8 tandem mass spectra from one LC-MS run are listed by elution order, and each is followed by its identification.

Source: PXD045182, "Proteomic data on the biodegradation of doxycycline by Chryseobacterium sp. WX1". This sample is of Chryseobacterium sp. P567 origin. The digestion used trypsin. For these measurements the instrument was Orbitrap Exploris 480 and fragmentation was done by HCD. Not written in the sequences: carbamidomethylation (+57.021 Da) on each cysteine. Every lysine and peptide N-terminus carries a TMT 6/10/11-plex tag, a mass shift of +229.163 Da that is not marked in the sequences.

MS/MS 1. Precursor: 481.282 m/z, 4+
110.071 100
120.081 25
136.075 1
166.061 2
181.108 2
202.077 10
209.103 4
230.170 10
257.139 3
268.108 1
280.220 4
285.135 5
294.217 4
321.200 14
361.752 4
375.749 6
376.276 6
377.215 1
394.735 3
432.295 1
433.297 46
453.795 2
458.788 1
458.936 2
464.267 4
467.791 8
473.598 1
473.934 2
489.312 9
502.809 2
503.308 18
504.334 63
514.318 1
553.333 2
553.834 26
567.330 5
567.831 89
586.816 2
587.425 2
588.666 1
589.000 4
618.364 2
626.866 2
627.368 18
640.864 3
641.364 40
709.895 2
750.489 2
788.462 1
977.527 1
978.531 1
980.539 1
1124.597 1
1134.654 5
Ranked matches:
1) KYPSAEFHAGK: 0.99
Peak annotations: 376.28 is y1 | 433.30 is y2 | 504.33 is y3 | 321.20 is y4 2+ | 788.46 is y5 | 394.74 is y5 2+ | 586.82 is y9 2+ | 587.43 is b1 | 294.22 is b1 2+ | 750.49 is b2 | 375.75 is b2 2+ | 467.79 is b4 2+ | 503.31 is b5 2+ | 1134.65 is b6 | 567.83 is b6 2+ | 641.36 is b7 2+ | 709.90 is b8 2+ | 473.60 is b8 3+ | 458.79 is b4-H2O 2+ | 181.11 is int. HA-CO | 209.10 is int. HA | 257.14 is int. FH-CO | 285.14 is int. FH | 110.07 is Imm-H | 120.08 is Imm-F | 136.08 is Imm-Y | 230.17 is intact tag | 473.93 is b8 3+ iso1

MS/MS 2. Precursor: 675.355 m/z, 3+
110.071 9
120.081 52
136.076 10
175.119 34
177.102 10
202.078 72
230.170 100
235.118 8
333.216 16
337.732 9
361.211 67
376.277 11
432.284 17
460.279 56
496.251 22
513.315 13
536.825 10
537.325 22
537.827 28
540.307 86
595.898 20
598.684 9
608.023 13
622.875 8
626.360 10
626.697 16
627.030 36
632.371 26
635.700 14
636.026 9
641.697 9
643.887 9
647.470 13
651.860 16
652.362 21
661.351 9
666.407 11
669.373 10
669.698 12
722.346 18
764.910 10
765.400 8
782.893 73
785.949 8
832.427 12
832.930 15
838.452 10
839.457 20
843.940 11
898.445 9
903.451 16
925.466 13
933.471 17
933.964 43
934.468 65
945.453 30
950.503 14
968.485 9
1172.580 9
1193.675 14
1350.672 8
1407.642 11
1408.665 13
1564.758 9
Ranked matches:
1) MVPGSEDKPETGYR: 0.99
Peak annotations: 175.12 is y1 | 496.25 is y4 | 722.35 is y6 | 540.31 is y7 2+ | 782.89 is y12 2+ | 832.43 is y13 2+ | 361.21 is b1 | 460.28 is b2 | 945.45 is b7 | 651.86 is b8 2+ | 764.91 is b10 2+ | 843.94 is b12 2+ | 925.47 is b13 2+ | 333.22 is a1 | 432.28 is a2 | 136.08 is Imm-Y | 230.17 is intact tag | 652.36 is b8 2+ iso1 | 832.93 is y13 2+ iso1

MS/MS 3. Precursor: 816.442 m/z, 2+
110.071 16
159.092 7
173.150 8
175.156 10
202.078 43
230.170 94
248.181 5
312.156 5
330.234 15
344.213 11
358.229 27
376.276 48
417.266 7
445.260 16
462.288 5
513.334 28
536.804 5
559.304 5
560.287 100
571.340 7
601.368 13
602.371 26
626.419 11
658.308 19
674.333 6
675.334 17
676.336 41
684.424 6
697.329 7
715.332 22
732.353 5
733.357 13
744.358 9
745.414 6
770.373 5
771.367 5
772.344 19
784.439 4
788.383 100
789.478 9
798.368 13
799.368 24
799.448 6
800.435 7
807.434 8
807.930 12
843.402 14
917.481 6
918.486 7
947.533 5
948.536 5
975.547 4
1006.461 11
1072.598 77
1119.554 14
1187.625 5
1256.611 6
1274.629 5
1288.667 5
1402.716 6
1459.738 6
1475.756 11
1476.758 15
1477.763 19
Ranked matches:
1) NTDPGEYLHK: 0.99
Peak annotations: 376.28 is y1 | 513.33 is y2 | 626.42 is y3 | 789.48 is y4 | 975.55 is y6 | 1072.60 is y7 | 536.80 is y7 2+ | 1187.63 is y8 | 1288.67 is y9 | 344.21 is b1 | 445.26 is b2 | 560.29 is b3 | 843.40 is b6 | 1006.46 is b7 | 1119.55 is b8 | 1256.61 is b9 | 697.33 is b5-NH3 | 417.27 is a2 | 807.43 is p-H2O 2+ | 807.93 is p-NH3 2+ | 110.07 is Imm-H | 230.17 is intact tag

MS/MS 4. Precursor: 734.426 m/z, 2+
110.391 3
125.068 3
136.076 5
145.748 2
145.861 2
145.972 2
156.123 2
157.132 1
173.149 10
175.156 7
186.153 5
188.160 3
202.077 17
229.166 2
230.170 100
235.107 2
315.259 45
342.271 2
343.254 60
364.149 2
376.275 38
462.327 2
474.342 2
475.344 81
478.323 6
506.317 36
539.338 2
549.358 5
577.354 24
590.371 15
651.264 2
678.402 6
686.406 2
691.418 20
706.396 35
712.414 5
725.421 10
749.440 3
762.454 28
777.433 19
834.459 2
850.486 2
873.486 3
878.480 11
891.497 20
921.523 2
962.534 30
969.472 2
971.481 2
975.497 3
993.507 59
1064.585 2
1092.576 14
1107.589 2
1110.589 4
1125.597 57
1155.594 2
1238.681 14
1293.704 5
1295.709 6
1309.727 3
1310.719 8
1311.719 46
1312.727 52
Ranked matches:
1) IYAEATDVK: 0.99
Peak annotations: 376.28 is y1 | 475.34 is y2 | 590.37 is y3 | 691.42 is y4 | 762.45 is y5 | 891.50 is y6 | 962.53 is y7 | 1125.60 is y8 | 343.25 is b1 | 506.32 is b2 | 577.35 is b3 | 706.40 is b4 | 777.43 is b5 | 878.48 is b6 | 993.51 is b7 | 1092.58 is b8 | 873.49 is y6-H2O | 1107.59 is y8-H2O | 975.50 is b7-H2O | 315.26 is a1 | 478.32 is a2 | 549.36 is a3 | 678.40 is a4 | 749.44 is a5 | 850.49 is a6 | 1064.59 is a8 | 725.42 is p-H2O 2+ | 235.11 is int. YA | 364.15 is int. YAE | 136.08 is Imm-Y | 230.17 is intact tag

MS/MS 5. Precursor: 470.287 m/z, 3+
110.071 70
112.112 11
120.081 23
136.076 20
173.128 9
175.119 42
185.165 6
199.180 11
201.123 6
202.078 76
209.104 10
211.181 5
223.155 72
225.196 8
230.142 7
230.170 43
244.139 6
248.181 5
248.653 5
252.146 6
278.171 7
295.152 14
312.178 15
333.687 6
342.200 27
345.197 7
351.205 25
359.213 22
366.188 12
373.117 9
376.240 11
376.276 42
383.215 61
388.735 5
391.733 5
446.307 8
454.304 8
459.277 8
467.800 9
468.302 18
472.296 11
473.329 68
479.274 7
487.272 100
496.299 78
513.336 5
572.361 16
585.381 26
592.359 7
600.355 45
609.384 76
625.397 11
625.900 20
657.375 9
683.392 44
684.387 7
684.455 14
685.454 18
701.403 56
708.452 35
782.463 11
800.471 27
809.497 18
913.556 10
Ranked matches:
1) EQITVLIAHR: 0.99
Peak annotations: 175.12 is y1 | 312.18 is y2 | 383.22 is y3 | 496.30 is y4 | 248.65 is y4 2+ | 609.38 is y5 | 708.45 is y6 | 809.50 is y7 | 359.21 is b1 | 487.27 is b2 | 600.36 is b3 | 701.40 is b4 | 800.47 is b5 | 913.56 is b6 | 295.15 is y2-NH3 | 366.19 is y3-NH3 | 479.27 is y4-NH3 | 592.36 is y5-NH3 | 683.39 is b4-H2O | 782.46 is b5-H2O | 459.28 is a2 | 572.36 is a3 | 173.13 is int. TV-CO | 201.12 is int. TV | 209.10 is int. AH | 110.07 is Imm-H | 230.17 is intact tag

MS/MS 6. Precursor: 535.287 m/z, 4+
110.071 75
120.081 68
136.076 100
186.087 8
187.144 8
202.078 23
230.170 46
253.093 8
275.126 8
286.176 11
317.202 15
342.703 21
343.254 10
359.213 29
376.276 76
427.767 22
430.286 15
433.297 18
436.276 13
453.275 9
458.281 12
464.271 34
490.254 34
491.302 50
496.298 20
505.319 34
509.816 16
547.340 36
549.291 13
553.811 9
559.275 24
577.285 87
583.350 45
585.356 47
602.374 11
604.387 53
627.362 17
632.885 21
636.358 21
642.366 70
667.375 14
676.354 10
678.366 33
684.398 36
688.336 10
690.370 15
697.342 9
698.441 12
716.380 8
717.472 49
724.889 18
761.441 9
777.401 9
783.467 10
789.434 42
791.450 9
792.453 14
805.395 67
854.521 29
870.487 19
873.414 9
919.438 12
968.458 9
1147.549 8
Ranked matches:
1) EMSLDNLDHHLLDK: 0.99
Peak annotations: 376.28 is y1 | 491.30 is y2 | 604.39 is y3 | 717.47 is y4 | 427.77 is y5 2+ | 496.30 is y6 2+ | 553.81 is y7 2+ | 667.38 is y9 2+ | 724.89 is y10 2+ | 359.21 is b1 | 490.25 is b2 | 577.29 is b3 | 690.37 is b4 | 805.40 is b5 | 919.44 is b6 | 1147.55 is b8 | 716.38 is y10-NH3 2+ | 559.28 is b3-H2O | 873.41 is b13-NH3 2+ | 549.29 is a3 | 777.40 is a5 | 253.09 is int. DH | 275.13 is int. HH | 110.07 is Imm-H | 230.17 is intact tag

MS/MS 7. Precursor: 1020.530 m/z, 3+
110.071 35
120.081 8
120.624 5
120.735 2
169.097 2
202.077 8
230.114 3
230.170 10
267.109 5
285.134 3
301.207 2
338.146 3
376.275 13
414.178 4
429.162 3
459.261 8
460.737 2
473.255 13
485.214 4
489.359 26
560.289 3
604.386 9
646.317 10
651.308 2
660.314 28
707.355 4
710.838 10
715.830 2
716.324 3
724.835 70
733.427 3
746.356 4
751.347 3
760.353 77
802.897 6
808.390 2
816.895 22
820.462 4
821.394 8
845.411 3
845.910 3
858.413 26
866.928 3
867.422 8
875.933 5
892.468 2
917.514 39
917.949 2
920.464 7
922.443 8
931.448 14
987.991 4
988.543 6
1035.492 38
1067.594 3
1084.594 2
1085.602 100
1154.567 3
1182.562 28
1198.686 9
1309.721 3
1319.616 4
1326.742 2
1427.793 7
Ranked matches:
1) AGDSFNVDFHEAITQIPAPSEDLK: 0.99
Peak annotations: 376.28 is y1 | 489.36 is y2 | 604.39 is y3 | 733.43 is y4 | 820.46 is y5 | 917.51 is y6 | 459.26 is y6 2+ | 988.54 is y7 | 1085.60 is y8 | 1198.69 is y9 | 1326.74 is y10 | 1427.79 is y11 | 301.21 is b1 | 473.26 is b3 | 560.29 is b4 | 707.36 is b5 | 821.39 is b6 | 920.46 is b7 | 1035.49 is b8 | 1182.56 is b9 | 1319.62 is b10 | 660.31 is b10 2+ | 724.84 is b11 2+ | 760.35 is b12 2+ | 816.90 is b13 2+ | 867.42 is b14 2+ | 931.45 is b15 2+ | 987.99 is b16 2+ | 1067.59 is y8-H2O | 1309.72 is y10-NH3 | 651.31 is b10-H2O 2+ | 715.83 is b11-H2O 2+ | 716.32 is b11-NH3 2+ | 751.35 is b12-H2O 2+ | 858.41 is b14-H2O 2+ | 922.44 is b15-H2O 2+ | 892.47 is a7 | 1154.57 is a9 | 169.10 is int. PA | 230.11 is int. TQ | 267.11 is int. HE | 285.13 is int. FH | 338.15 is int. HEA | 414.18 is int. FHE | 429.16 is int. PSED | 485.21 is int. FHEA | 110.07 is Imm-H | 120.08 is Imm-F | 230.17 is intact tag

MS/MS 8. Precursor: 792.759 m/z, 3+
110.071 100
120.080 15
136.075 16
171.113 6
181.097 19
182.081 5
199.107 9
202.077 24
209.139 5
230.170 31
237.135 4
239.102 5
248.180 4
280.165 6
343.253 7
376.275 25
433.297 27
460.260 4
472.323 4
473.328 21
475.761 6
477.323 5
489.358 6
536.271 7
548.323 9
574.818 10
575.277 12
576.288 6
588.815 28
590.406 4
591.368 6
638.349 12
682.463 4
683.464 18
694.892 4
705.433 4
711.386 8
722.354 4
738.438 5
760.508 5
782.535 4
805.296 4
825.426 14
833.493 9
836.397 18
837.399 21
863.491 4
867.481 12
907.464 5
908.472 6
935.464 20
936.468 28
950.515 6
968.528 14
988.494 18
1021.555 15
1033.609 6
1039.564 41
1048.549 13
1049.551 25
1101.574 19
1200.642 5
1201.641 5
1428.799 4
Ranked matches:
1) IFTFETAHVLYNYDGK: 0.99
Peak annotations: 376.28 is y1 | 433.30 is y2 | 548.32 is y3 | 711.39 is y4 | 825.43 is y5 | 988.49 is y6 | 1101.57 is y7 | 1200.64 is y8 | 343.25 is b1 | 591.37 is b3 | 738.44 is b4 | 867.48 is b5 | 968.53 is b6 | 1039.56 is b7 | 588.82 is b8 2+ | 638.35 is b9 2+ | 694.89 is b10 2+ | 935.46 is y14-NH3 2+ | 950.52 is b6-H2O | 1021.56 is b7-H2O | 209.14 is int. HV-CO | 237.14 is int. HV | 110.07 is Imm-H | 120.08 is Imm-F | 136.08 is Imm-Y | 230.17 is intact tag | 1201.64 is y8 iso1